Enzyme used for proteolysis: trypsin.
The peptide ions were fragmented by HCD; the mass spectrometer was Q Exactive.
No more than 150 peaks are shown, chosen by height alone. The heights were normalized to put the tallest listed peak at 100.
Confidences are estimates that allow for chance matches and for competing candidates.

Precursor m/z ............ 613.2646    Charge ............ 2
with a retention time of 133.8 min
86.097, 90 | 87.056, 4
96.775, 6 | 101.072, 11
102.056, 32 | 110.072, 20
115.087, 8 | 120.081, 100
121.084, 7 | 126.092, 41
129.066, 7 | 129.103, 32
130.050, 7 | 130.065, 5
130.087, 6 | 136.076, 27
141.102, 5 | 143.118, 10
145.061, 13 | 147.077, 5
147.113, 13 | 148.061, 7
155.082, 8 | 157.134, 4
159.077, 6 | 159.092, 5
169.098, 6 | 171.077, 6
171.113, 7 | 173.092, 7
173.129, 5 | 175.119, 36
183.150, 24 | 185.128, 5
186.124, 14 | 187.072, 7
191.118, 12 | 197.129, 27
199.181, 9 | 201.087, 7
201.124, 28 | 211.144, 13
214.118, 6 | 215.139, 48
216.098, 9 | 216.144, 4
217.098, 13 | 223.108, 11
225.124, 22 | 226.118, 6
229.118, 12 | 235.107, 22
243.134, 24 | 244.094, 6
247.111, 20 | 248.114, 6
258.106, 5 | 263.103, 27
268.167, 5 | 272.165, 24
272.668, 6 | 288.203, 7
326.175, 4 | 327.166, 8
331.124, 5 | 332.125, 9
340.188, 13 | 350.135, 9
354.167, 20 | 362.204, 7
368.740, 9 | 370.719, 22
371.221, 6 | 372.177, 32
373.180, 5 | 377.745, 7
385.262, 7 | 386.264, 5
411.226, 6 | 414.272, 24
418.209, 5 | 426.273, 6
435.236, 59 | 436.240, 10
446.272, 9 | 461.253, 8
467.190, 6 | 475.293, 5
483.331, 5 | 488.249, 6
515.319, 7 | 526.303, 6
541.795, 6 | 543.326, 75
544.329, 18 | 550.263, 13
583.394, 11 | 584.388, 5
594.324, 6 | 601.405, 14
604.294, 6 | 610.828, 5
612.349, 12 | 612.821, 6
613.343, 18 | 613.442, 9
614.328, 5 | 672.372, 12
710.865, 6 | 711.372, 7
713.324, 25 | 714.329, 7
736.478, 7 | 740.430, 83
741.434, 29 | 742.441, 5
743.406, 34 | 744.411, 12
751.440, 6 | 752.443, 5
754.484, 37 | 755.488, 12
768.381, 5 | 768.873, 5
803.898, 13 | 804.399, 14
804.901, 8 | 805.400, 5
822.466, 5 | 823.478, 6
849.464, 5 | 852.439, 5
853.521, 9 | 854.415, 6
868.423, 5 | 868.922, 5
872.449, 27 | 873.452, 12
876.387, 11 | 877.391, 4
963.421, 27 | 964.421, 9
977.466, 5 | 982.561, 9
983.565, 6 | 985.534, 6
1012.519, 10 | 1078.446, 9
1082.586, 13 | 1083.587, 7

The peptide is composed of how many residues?
Its length is 9 residues.

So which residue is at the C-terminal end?
The residue is arginine (R).

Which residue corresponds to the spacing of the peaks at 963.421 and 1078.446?
The observed gap, 115.025, agrees with the residue mass of aspartate (D), 115.027.

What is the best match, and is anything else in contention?
  FDSYYDPYR (99%)

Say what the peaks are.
[(120.08, "immonium F"), (435.24, "y3"), (175.12, "y1"), (263.10, "b2"), (963.42, "y7"), (136.08, "immonium Y"), (713.32, "y5"), (235.11, "a2"), (550.26, "y4"), (876.39, "y6"), (436.24, "y3 iso1"), (332.13, "b3-H2O"), (964.42, "y7 iso1"), (1078.45, "y8"), (350.14, "b3"), (121.08, "immonium F iso1"), (714.33, "y5 iso1"), (418.21, "y3-NH3"), (877.39, "y6 iso1")]

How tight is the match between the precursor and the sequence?
Theory gives m/z 613.2617; the error is then +4.8 ppm.

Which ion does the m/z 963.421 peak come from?
The ion observed at m/z 963.421 is y7. It represents the last 7 residues (SYYDPYR), charge 1+.

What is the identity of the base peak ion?
m/z 120.081, ion immonium F, the immonium ion of phenylalanine.

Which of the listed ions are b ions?
b2 and b3.